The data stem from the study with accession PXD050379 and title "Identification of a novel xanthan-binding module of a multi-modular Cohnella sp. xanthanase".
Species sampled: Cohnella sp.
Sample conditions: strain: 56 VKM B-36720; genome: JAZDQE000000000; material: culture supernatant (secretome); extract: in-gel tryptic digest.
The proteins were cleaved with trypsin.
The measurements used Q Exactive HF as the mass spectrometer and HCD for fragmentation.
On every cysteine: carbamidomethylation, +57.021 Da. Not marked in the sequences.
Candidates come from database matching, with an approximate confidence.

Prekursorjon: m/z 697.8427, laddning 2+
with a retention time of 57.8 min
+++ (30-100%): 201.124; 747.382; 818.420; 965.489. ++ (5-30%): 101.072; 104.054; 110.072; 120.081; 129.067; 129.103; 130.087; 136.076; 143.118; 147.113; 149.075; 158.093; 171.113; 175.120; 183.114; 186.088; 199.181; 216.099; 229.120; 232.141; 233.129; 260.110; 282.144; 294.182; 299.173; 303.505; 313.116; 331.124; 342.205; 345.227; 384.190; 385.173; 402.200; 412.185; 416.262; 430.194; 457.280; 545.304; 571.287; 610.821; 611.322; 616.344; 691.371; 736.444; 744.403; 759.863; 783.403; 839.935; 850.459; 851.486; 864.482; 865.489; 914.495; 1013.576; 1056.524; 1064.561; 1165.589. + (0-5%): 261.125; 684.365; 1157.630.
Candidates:
1. AGSDVFAMAEALGR	firm
PTMs: none; Molecular formula: C59H95N17O20S; Precursor mass error: +3.5 ppm; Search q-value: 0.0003; Residues whose order the peaks leave open: A1-G2
Peaks accounted for: 175.120 is y1; 232.141 is y2; 345.227 is y3; 416.262 is y4; 545.304 is y5; 616.344 is y6; 747.382 is y7; 818.420 is y8; 965.489 is y9; 1064.561 is y10; 129.067 is b2; 216.099 is b3; 331.124 is b4; 430.194 is b5; 158.093 is y1-17; 313.116 is b4-18; 412.185 is b5-18; 101.072 is a2; 402.200 is a5; 143.118 is int. LG-28; 171.113 is int. LG; 104.054 is M immonium; 120.081 is F immonium